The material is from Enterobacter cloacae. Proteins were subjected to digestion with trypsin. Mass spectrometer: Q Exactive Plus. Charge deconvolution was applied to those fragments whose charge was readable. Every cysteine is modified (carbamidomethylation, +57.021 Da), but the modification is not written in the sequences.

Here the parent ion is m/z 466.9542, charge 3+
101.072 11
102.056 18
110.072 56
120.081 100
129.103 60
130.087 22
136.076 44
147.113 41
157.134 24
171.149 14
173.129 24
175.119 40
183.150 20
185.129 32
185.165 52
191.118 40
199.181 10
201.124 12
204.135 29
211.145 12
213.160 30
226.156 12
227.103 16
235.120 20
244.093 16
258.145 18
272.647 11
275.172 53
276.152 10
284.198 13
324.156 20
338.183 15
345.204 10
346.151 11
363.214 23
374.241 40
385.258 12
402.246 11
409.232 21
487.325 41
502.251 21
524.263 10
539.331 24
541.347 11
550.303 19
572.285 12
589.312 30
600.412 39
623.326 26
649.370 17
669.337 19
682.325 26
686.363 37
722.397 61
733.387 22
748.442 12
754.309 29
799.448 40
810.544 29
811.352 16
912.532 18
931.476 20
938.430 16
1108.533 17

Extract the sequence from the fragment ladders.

Taking the precursor at m/z 466.9542 with its charge of 3+, we get a neutral mass of 1397.841 Da.

Reading the y ions from the C-terminus, with water plus a proton (19.018) as the start:
y1 147.113: +128.095 = K
y2 204.135: +57.022 = G
y3 275.172: +71.037 = A
y4 374.241: +99.069 = V
y5 487.325: +113.084 = L/I
y6 600.412: +113.087 = L/I
y8 810.544: +210.132 = a gap that may be L/I + P (this step gives no order)
From the final y ion to the full peptide (MH+): 588.30 = an unassigned stretch

Take a proton (1.007) as the start and read the b series from the N-terminus:
b2 226.156: +225.149 = a gap that may be K + P (this step gives no order)
b3 363.214: +137.058 = H
b5 589.312: +226.098 = a gap that may be E + P (this step gives no order)
b6 686.363: +97.051 = P
b7 799.448: +113.085 = L/I
b8 912.532: +113.084 = L/I

That gives <225.149>H<226.098>PLLLVAGK; these steps do not settle the rest. L = Leu or Ile.

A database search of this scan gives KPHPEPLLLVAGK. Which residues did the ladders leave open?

- KP: calculated 225.148, observed 225.149
- PE: calculated 226.095, observed 226.098
Total: 1397.839 Da calculated, 1397.841 Da from the precursor.

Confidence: very high
Peak assignments:
102.06 → imm E
110.07 → imm H
129.10 → y1-H2O
130.09 → y1-NH3
147.11 → y1
204.14 → y2
226.16 → b2
258.15 → y3-NH3
275.17 → y3
284.20 → int(LVA)
324.16 → int(PEP)
345.20 → b3-H2O
363.21 → b3
374.24 → y4
487.33 → y5
572.29 → b5-NH3
589.31 → b5
600.41 → y6
669.34 → b6-NH3
686.36 → b6
799.45 → b7
810.54 → y8
912.53 → b8